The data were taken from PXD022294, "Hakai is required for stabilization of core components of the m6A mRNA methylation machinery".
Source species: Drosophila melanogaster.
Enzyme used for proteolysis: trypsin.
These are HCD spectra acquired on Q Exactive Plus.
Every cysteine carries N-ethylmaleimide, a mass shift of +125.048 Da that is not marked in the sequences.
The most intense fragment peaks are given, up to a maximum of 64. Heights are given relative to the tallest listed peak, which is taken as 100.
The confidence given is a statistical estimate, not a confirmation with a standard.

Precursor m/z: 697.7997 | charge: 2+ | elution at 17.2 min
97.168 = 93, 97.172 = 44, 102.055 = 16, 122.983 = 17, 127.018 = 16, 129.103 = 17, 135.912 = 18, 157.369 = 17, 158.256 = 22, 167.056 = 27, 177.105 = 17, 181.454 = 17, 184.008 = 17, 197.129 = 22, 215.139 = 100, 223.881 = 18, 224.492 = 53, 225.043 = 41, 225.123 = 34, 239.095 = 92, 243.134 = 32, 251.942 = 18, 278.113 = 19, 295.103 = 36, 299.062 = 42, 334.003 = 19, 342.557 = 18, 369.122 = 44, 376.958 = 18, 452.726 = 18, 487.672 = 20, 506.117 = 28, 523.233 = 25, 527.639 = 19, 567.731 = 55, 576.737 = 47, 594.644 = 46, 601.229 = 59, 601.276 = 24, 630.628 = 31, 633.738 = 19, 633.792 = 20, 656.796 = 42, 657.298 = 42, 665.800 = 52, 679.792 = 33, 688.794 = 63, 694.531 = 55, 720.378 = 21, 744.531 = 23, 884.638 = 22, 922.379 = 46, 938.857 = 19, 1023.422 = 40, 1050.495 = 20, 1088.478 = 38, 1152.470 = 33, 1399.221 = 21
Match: EIETTM(+15.99)EM(+15.99)HNK
Reliability: 90%
Runners-up: none found
Modifications: oxidation on M6 and oxidation on M8 | Monoisotopic mass: 1393.5854 Da | Cleavages seen: 4 of 10 | Stretches of unproven order: E1-I2, T5-H9, N10-K11
Peak identities:
97.168 = 93 = unknown, 97.172 = 44 = unknown, 102.055 = 16 = a1, 122.983 = 17 = unknown, 127.018 = 16 = unknown, 129.103 = 17 = y1-18, 135.912 = 18 = unknown, 157.369 = 17 = unknown, 158.256 = 22 = unknown, 167.056 = 27 = unknown, 177.105 = 17 = unknown, 181.454 = 17 = unknown, 184.008 = 17 = unknown, 197.129 = 22 = unknown, 215.139 = 100 = a2, 223.881 = 18 = unknown, 224.492 = 53 = unknown, 225.043 = 41 = unknown, 225.123 = 34 = b2-18, 239.095 = 92 = unknown, 243.134 = 32 = b2, 251.942 = 18 = unknown, 278.113 = 19 = unknown, 295.103 = 36 = unknown, 299.062 = 42 = unknown, 334.003 = 19 = unknown, 342.557 = 18 = unknown, 369.122 = 44 = unknown, 376.958 = 18 = unknown, 452.726 = 18 = unknown, 487.672 = 20 = unknown, 506.117 = 28 = unknown, 523.233 = 25 = unknown, 527.639 = 19 = unknown, 567.731 = 55 = b9^2, 576.737 = 47 = y9^2, 594.644 = 46 = unknown, 601.229 = 59 = unknown, 601.276 = 24 = unknown, 630.628 = 31 = unknown, 633.738 = 19 = unknown, 633.792 = 20 = unknown, 656.796 = 42 = unknown, 657.298 = 42 = unknown, 665.800 = 52 = prec-64^2, 679.792 = 33 = unknown, 688.794 = 63 = prec-18^2, 694.531 = 55 = unknown, 720.378 = 21 = unknown, 744.531 = 23 = unknown, 884.638 = 22 = unknown, 922.379 = 46 = y7, 938.857 = 19 = unknown, 1023.422 = 40 = y8, 1050.495 = 20 = unknown, 1088.478 = 38 = unknown, 1152.470 = 33 = y9, 1399.221 = 21 = unknown